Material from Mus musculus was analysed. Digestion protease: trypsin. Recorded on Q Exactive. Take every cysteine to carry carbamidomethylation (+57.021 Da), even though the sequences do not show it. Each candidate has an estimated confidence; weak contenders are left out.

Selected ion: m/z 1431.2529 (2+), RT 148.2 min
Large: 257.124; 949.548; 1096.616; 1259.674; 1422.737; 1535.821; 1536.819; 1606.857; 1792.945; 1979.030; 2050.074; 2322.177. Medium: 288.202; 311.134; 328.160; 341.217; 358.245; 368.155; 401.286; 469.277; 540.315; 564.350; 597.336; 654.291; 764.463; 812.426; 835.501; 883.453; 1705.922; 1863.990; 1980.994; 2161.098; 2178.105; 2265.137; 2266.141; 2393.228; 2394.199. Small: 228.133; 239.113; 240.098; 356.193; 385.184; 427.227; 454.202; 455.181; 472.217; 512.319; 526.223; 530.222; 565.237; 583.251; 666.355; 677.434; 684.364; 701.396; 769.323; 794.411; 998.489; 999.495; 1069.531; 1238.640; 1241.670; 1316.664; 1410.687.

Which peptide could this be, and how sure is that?
LVQQAGSQADASVALYYFNASLYLLR
Confidence: 99%

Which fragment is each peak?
{"internal VQ": 228.133, "internal QQ": 257.124, "y2": 288.202, "internal QQA": 328.160, "b3": 341.217, "internal VQQ": 356.193, "internal QQAG": 385.184, "y3": 401.286, "internal VQQA": 427.227, "b4": 469.277, "a5": 512.319, "b5": 540.315, "y4": 564.350, "b6": 597.336, "b7-18": 666.355, "y5": 677.434, "b7": 684.364, "y6": 764.463, "b8-18": 794.411, "b8": 812.426, "y7": 835.501, "b9": 883.453, "y8": 949.548, "b10": 998.489, "b10+i": 999.495, "b11": 1069.531, "y9": 1096.616, "y10-18": 1241.670, "y10": 1259.674, "y24-17^2": 1316.664, "y11": 1422.737, "y12": 1535.821, "y12+i": 1536.819, "y13": 1606.857, "y14": 1705.922, "y15": 1792.945, "y16": 1863.990, "y17": 1979.030, "y18": 2050.074, "y19-17": 2161.098, "y19": 2178.105, "y20": 2265.137, "y20+i": 2266.141, "y21": 2322.177, "y22": 2393.228}

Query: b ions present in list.
b3, b4, b5, b6, b7, b8, b9, b10 and b11.

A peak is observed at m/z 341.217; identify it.
The peak at m/z 341.217 is the ion b3, which here means the first 3 residues (LVQ), charge 1+.